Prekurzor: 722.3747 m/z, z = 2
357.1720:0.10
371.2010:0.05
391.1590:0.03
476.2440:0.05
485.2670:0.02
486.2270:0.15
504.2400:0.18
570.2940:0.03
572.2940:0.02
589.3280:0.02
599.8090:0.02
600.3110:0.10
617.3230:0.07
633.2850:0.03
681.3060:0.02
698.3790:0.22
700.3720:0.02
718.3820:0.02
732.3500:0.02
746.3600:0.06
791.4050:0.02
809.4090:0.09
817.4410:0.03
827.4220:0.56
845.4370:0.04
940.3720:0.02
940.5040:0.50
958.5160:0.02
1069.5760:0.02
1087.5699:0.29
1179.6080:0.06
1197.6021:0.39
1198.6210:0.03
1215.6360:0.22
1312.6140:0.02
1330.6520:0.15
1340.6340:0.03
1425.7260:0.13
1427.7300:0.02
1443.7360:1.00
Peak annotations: 371.2010: y3 +SHK, 486.2270: y4 +D, 698.3790: y6 +VI, 827.4220: y7 +E, 940.5040: y8 +I, 1087.5699: y9 +F, 1215.6360: y10 +Q, 1330.6520: y11 +D, 357.1720: b3 +LDQ, 504.2400: b4 +F, 617.3230: b5 +I, 746.3600: b6 +E, 845.4370: b7 +V, 958.5160: b8 +I, 809.4090: y7-H2O, 1197.6021: y10-H2O, 599.8090: y10-NH3^2+, 476.2440: a4, 589.3280: a5, 817.4410: a7, 1443.7360: precursor, 391.1590: int. DQF
Rank 1: LDQFIEVIDSHK, 99%
Mass error: -3.9 ppm
Bond coverage: 9 of 11
Observed mass: 1442.735 Da
Residues whose order the peaks leave open: S10-K12

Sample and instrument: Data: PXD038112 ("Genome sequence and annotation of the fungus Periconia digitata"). Material from Periconia digitata was analysed. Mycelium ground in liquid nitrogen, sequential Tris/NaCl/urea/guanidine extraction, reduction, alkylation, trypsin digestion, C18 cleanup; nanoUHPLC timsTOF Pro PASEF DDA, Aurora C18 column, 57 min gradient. Proteolytic enzyme: trypsin. These spectra were measured on timsTOF Pro.